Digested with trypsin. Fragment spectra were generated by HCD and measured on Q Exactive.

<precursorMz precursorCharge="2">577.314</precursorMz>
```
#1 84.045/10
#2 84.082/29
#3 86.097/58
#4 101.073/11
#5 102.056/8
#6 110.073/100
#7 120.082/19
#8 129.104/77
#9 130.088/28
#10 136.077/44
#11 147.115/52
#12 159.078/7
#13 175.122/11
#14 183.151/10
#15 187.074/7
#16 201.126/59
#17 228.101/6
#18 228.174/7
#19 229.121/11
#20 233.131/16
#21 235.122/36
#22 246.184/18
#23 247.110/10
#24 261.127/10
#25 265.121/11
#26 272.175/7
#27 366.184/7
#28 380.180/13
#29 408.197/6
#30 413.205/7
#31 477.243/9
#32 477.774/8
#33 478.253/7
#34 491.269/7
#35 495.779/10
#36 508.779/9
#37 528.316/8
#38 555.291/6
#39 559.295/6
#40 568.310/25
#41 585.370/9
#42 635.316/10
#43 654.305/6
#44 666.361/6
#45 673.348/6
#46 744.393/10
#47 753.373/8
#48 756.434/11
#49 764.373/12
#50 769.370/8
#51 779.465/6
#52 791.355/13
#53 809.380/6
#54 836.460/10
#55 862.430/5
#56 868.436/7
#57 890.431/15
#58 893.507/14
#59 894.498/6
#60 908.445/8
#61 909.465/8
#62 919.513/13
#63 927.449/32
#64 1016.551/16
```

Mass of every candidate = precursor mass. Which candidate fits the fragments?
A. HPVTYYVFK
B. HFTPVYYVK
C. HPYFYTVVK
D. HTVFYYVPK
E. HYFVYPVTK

C fits best.

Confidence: near certain, 99%
Peak annotations: 147.115 y1, 246.184 y2, 756.434 y6, 919.513 y7, 1016.551 y8, 508.779 y8++, 235.122 b2, 809.380 b6, 908.445 b7, 129.104 y1-H2O, 130.088 y1-NH3, 228.174 y2-H2O, 380.180 b3-H2O, 791.355 b6-H2O, 890.431 b7-H2O, 568.310 precursor-H2O++, 408.197 int(PYF), 84.082 immonium K-NH3, 110.073 immonium H, 120.082 immonium F, 136.077 immonium Y